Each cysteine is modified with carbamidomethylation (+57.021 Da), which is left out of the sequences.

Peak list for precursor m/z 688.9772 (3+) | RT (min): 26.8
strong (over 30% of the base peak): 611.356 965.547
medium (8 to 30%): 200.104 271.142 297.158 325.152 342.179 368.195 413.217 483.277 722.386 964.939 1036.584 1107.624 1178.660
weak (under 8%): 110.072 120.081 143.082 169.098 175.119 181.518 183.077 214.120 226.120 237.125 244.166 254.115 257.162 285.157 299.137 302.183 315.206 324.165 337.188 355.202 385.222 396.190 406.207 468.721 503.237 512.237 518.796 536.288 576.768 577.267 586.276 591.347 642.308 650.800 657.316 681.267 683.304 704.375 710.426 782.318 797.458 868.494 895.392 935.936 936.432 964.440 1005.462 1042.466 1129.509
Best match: HGGDRPASSASFLTCDGSSR
Conf.: 0.90
PTMs: only the fixed ones; Molecular formula: C82H129N29O32S; Theoretical neutral mass: 2063.9079 Da; Precursor error: +0.9 ppm; Bonds covered: 9 of 19; Observed mass: 2063.910 Da
Fragment ions:
mz,ion
110.07,immonium H
120.08,immonium F
175.12,y1
406.21,y4
468.72,b10(2+)
503.24,b11-H2O(2+)
512.24,b11(2+)
576.77,b12-H2O(2+)
577.27,b12-NH3(2+)
642.31,b13(2+)
681.27,y6
683.30,precursor-NH3(3+)
782.32,y7
895.39,y8
935.94,y18(2+)
936.43,b10
964.44,y19(2+)
964.94,y19(2+) iso1
1005.46,b11-H2O
1042.47,y9
1129.51,y10

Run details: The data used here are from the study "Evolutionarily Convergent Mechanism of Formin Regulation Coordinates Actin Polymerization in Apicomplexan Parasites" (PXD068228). The sample under study is from Toxoplasma gondii ME49. Sample details: strain: ME49; extract: in-gel tryptic digest. The protease used was trypsin. MS instrument: Orbitrap Eclipse.